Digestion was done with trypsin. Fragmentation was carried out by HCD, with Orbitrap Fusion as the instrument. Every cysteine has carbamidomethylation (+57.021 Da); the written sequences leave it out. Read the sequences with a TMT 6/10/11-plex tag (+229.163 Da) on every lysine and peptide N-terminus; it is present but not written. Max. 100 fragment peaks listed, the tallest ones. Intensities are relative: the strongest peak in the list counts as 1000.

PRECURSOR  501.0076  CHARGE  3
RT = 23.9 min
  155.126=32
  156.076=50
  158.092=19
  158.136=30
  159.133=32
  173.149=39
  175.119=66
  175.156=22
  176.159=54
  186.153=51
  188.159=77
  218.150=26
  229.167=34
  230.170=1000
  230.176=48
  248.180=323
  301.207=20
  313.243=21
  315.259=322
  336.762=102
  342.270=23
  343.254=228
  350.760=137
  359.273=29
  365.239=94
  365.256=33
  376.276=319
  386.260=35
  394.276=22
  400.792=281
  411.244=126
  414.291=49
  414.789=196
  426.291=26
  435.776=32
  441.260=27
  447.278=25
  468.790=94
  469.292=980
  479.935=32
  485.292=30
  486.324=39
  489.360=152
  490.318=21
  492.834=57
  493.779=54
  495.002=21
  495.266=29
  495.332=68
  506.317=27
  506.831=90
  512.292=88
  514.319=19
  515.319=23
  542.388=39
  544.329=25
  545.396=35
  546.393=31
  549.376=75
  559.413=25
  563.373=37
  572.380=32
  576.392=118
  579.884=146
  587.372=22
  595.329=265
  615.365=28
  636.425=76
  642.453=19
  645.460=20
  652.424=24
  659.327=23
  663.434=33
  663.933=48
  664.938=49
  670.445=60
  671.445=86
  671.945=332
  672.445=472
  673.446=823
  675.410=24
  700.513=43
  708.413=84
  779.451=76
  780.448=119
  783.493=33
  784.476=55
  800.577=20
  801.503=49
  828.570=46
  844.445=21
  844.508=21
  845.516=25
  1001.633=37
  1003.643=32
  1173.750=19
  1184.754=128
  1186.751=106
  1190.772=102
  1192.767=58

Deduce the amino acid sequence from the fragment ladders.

Precursor (3+) at m/z 501.0076: neutral mass 1500.001 Da.

The y-ion series, read from the C-terminus, with a start of 19.018 (water plus a proton):
y1 376.276: +357.258 = K(+229.16)
y2 489.360: +113.084 = L/I
y3 576.392: +87.032 = S
y4 673.446: +97.054 = P
y5 801.503: +128.057 = Q
Subtracting the last y ion from MH+: 699.51 = possibly K(+229.16) + L/I, after taking off the terminal +229.16

b series, reading in from the N-terminus, initial value a proton (1.007):
b1 343.254: +342.247 = L/I with the terminal +229.16
b2 700.513: +357.259 = K(+229.16)
b3 828.570: +128.057 = Q

Spectrum assigned to IKQPSLK (calc. 1500.001 Da). The mass differences alone cannot distinguish L from I.

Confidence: 0.99
Annotation:
tag ion	230.170
a1	315.259
b1	343.254
b2^2	350.760
y1	376.276
b3^2	414.789
y2	489.360
precursor-H2O^3	495.002
precursor-NH3^3	495.332
b5^2	506.831
b6^2	563.373
y3	576.392
y6^2	579.884
y4	673.446
b2	700.513
y5-H2O	783.493
y5-NH3	784.476
a3	800.577
y5	801.503
b3	828.570